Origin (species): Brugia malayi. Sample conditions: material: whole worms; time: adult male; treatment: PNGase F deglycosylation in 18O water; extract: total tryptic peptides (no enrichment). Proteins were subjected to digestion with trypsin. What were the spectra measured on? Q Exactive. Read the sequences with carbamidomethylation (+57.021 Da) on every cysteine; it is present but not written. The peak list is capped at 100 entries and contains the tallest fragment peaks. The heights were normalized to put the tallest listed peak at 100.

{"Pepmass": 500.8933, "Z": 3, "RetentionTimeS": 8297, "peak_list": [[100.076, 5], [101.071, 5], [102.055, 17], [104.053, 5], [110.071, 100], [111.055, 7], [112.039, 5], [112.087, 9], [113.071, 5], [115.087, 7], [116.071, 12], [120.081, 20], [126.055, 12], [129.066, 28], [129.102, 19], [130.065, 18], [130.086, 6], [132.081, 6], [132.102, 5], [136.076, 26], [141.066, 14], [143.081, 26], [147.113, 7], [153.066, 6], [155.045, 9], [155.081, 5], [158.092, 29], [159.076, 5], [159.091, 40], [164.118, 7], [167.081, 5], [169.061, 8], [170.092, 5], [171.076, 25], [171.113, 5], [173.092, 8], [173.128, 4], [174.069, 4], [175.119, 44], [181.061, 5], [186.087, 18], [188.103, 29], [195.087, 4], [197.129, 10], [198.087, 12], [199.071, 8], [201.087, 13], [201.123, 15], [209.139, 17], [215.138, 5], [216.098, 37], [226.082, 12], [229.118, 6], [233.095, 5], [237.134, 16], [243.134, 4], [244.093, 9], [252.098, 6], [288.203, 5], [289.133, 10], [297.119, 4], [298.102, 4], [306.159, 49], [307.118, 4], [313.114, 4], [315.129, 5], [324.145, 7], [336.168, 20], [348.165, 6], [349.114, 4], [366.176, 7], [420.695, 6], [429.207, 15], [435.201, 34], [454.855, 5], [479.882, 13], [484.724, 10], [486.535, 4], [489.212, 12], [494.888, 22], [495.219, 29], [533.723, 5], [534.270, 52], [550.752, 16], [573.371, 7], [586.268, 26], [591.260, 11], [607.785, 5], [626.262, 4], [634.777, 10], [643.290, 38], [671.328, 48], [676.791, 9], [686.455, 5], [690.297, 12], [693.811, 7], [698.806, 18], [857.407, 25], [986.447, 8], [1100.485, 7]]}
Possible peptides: {"NTNANEWHVEMR": "99%"}
Molecular formula: C62H93N21O21S
Mass error: +0.3 ppm
Explained intensity: 63%
Bond coverage: 11 of 11
Neutral mass: 1499.658 Da
Order not fixed by the main ion series: none
Ions assigned: 110.071 is Imm-H; 534.270 is y4; 306.159 is y2; 671.328 is y5; 175.119 is y1; 159.091 is Imm-W; 643.290 is y10++; 216.098 is b2; 435.201 is y3; 188.103 is a2; 158.092 is y1-NH3; 495.219 is precursor-NH3+++; 586.268 is y9++; 857.407 is y6; 494.888 is precursor-H2O+++; 336.168 is y5++; 186.087 is int. NA; 102.055 is Imm-E; 209.139 is int. HV-CO; 550.752 is y8++; 237.134 is int. HV; 429.207 is y6++; 201.123 is int. VE-CO; 198.087 is b2-H2O; 226.082 is int. NE-H2O; 484.724 is y7-H2O++; 634.777 is y10-NH3++; 289.133 is y2-NH3; 112.087 is Imm-R-NH3; 244.093 is int. NE; 986.447 is y7; 199.071 is b2-NH3; 693.811 is y11++; 324.145 is int. WH; 1100.485 is y8; 366.176 is int. HVE; 229.118 is int. VE; 420.695 is y6-NH3++; 348.165 is int. HVE-H2O; 104.053 is Imm-M; 315.129 is int. ANE; 313.114 is b3-NH3; 297.119 is int. ANE-H2O